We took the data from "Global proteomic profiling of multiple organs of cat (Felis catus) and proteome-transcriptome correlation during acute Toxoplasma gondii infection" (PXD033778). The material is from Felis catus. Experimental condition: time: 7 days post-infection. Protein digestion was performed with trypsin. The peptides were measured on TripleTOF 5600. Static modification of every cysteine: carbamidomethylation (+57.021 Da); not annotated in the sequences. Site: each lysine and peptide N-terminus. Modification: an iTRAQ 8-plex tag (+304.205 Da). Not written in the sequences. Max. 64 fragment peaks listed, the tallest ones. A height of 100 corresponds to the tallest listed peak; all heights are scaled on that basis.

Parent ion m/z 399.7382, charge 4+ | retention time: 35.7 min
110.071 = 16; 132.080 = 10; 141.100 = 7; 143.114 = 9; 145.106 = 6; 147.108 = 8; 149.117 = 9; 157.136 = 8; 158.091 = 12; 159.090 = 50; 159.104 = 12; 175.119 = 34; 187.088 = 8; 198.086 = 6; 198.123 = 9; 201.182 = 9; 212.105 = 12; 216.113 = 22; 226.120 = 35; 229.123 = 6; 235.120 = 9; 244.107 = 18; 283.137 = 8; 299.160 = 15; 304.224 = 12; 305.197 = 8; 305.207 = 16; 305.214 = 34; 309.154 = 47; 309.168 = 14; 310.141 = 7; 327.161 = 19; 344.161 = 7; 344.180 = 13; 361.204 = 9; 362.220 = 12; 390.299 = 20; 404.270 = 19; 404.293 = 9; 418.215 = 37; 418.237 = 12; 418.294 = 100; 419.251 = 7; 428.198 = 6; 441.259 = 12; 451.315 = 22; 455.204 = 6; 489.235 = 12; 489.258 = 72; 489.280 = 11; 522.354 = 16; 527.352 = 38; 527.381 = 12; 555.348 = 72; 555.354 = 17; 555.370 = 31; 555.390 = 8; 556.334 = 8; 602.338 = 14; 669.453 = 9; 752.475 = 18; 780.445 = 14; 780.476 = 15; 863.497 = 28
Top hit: IHPQTIIAGWR
Confidence: high
Not ruled out: none
Mods: only the fixed ones; Chemical formula: C67[13C]7H118N21[15N]O17; Calculated monoisotopic mass: 1594.9250 Da; Explained intensity: 52%; Backbone bonds with an ion: 9 of 10; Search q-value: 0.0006; Protein match: T-complex protein 1 subunit beta (CCT2, A0ABI7WXP9); Position in protein: 121-131; Neutral mass: 1594.924 Da
Peak annotations:
110.071 = 16 imm. H; 132.080 = 10 ?; 141.100 = 7 ?; 143.114 = 9 ?; 145.106 = 6 ?; 147.108 = 8 ?; 149.117 = 9 ?; 157.136 = 8 ?; 158.091 = 12 y1-17; 159.090 = 50 imm. W; 159.104 = 12 ?; 175.119 = 34 y1; 187.088 = 8 ?; 198.086 = 6 ?; 198.123 = 9 int PQ-28; 201.182 = 9 ?; 212.105 = 12 ?; 216.113 = 22 int GW-28; 226.120 = 35 int PQ; 229.123 = 6 ?; 235.120 = 9 int HP; 244.107 = 18 int GW; 283.137 = 8 ?; 299.160 = 15 ?; 304.224 = 12 ?; 305.197 = 8 ?; 305.207 = 16 ?; 305.214 = 34 cleaved tag; 309.154 = 47 ?; 309.168 = 14 ?; 310.141 = 7 ?; 327.161 = 19 ?; 344.161 = 7 ?; 344.180 = 13 ?; 361.204 = 9 y2; 362.220 = 12 ?; 390.299 = 20 a1; 404.270 = 19 ?; 404.293 = 9 ?; 418.215 = 37 y3; 418.237 = 12 ?; 418.294 = 100 b1; 419.251 = 7 ?; 428.198 = 6 ?; 441.259 = 12 b5^2; 451.315 = 22 ?; 455.204 = 6 ?; 489.235 = 12 ?; 489.258 = 72 y4; 489.280 = 11 ?; 522.354 = 16 ?; 527.352 = 38 a2; 527.381 = 12 ?; 555.348 = 72 ?; 555.354 = 17 b2; 555.370 = 31 ?; 555.390 = 8 ?; 556.334 = 8 ?; 602.338 = 14 y5; 669.453 = 9 ?; 752.475 = 18 a4; 780.445 = 14 ?; 780.476 = 15 b4; 863.497 = 28 b5-18